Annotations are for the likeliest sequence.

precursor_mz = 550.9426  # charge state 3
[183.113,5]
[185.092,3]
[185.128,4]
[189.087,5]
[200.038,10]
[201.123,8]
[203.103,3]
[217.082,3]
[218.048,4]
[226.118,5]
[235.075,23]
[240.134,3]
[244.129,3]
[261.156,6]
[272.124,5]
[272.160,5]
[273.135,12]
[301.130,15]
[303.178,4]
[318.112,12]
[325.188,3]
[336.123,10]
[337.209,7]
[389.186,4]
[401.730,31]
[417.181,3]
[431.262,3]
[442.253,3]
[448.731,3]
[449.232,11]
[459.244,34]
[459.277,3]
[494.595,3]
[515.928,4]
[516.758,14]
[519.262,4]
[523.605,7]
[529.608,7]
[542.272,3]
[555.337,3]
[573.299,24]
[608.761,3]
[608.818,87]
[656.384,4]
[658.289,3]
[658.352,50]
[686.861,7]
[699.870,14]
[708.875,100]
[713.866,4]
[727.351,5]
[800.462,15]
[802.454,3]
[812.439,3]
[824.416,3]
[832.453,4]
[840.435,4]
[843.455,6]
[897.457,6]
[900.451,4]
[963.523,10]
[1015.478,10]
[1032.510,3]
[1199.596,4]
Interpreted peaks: 303.178 y2 +QR | 459.277 y3 +R | 337.209 y5^2 +TI | 802.454 y6 +E | 401.730 y6^2 | 459.244 y7^2 +D | 1032.510 y8 +D | 516.758 y8^2 | 573.299 y9^2 +L | 608.818 y10^2 +A | 658.352 y11^2 +V | 708.875 y12^2 +T | 235.075 b2 +SM[Oxidation] | 336.123 b3 +T | 442.253 y3-NH3 | 555.337 y4-NH3 | 656.384 y5-NH3 | 900.451 y7-NH3 | 1015.478 y8-NH3 | 1199.596 y10-NH3 | 699.870 y12-H2O^2 | 272.124 b3-CH4SO | 318.112 b3-H2O | 417.181 b4-H2O | 529.608 parent-CH4SO^3 | 183.113 internal TV-H2O | 185.128 internal AL | 201.123 internal TV | 272.160 internal TVA
Candidate sequences:
1. SM[Oxidation]TVALDDETIRQR: 99%
Neutral mass: 1649.806 Da | Residues the ladder does not order: S1-M2, T10-I11, Q13-R14

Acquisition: Taxon: Chlorobaculum tepidum TLS. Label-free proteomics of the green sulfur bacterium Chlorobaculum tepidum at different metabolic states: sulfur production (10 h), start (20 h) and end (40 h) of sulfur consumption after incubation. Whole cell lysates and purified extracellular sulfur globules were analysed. For digestion, trypsin was used. The technique used to fragment the peptides was HCD.